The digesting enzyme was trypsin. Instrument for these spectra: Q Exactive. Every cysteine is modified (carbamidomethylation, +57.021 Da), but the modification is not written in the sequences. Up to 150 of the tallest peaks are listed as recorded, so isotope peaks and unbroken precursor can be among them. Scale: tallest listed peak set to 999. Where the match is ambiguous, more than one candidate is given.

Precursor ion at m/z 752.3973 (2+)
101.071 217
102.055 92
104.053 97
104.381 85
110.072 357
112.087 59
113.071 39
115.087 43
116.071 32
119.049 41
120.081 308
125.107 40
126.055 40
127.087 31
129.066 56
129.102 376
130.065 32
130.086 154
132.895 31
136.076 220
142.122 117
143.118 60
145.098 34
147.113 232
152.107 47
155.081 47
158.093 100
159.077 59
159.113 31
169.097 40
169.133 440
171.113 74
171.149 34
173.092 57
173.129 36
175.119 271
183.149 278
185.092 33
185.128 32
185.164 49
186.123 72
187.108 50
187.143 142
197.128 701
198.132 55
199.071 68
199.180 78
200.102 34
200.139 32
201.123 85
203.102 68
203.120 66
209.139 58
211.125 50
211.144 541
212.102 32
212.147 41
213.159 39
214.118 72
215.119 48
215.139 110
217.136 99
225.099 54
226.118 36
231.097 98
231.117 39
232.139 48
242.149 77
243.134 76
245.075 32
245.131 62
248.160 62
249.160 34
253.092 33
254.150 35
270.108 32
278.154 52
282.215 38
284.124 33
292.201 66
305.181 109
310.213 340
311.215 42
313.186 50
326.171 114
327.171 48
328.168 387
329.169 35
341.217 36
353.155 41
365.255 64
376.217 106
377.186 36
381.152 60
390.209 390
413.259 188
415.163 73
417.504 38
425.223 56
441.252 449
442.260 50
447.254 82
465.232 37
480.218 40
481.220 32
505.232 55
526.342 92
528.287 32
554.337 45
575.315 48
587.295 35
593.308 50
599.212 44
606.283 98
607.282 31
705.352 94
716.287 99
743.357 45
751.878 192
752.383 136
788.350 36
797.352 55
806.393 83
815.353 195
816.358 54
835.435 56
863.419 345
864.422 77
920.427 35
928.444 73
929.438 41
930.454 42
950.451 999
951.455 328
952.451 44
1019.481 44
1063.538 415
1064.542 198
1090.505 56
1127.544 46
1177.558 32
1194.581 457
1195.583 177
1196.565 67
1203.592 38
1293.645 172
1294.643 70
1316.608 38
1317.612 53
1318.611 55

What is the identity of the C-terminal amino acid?
Arginine (R).

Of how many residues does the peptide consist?
It contains 15 residues.

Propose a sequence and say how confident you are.
LPVMISGTVTDASGR
Probability: 0.99

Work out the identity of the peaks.
175.119 → y1 +R
232.139 → y2 +G
390.209 → y4 +AS
505.232 → y5 +D
606.283 → y6 +T
705.352 → y7 +V
806.393 → y8 +T
863.419 → y9 +G
950.451 → y10 +S
1063.538 → y11 +I
1194.581 → y12 +M
1293.645 → y13 +V
211.144 → b2 +LP
310.213 → b3 +V
441.252 → b4 +M
554.337 → b5 +I
158.093 → y1-NH3
1177.558 → y12-NH3
292.201 → b3-H2O
183.149 → a2
282.215 → a3
413.259 → a4
526.342 → a5
328.168 → int(PVM)
528.287 → int(PVMIS)
104.053 → immonium M
112.087 → immonium R-NH3
212.147 → b2 13C
311.215 → b3 13C
329.169 → int(PVM) 13C
607.282 → y6 13C
864.422 → y9 13C
951.455 → y10 13C
952.451 → y10 13C2
1064.542 → y11 13C
1195.583 → y12 13C
1294.643 → y13 13C

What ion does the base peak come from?
The peak at m/z 950.451 comes from y10, that is, the last 10 residues (SGTVTDASGR), charge 1+.

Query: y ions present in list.
y1, y2, y4, y5, y6, y7, y8, y9, y10, y11, y12 and y13.

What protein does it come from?
Methionine synthase (metH, A0ABR4RHF8), residues 216 to 230.